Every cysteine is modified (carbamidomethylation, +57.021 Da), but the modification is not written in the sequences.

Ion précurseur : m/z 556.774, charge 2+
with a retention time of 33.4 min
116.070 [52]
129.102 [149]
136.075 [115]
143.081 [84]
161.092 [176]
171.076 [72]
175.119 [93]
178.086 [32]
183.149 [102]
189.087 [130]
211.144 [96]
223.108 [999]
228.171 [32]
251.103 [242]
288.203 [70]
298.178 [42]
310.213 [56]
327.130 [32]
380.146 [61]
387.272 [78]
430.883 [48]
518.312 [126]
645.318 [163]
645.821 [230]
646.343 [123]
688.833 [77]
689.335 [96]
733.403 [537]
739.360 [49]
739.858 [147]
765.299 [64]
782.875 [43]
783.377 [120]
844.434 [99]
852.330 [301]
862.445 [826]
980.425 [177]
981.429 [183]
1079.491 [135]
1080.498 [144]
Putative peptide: SYESQMVIR (firm, 99%)
PTMs: none
Elemental formula: C47H77N13O16S
Monoisotopic mass: 1111.5332 Da
Cleavages seen: 6 of 8
Protein: StAR-related lipid transfer protein 7, mitochondrial (STARD7, Q9NQZ5)
Location: 266-274
Organism: Homo sapiens
Explained peaks:
223.108: a2
862.445: y7
733.403: y6
251.103: b2
518.312: y4
136.075: immonium Y
844.434: y7-H2O
175.119: y1
387.272: y3
288.203: y2
380.146: b3

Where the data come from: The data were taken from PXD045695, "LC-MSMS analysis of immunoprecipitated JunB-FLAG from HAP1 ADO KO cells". This one is from Homo sapiens. The digesting enzyme was trypsin. Acquisition details: instrument Orbitrap Eclipse, fragmentation HCD.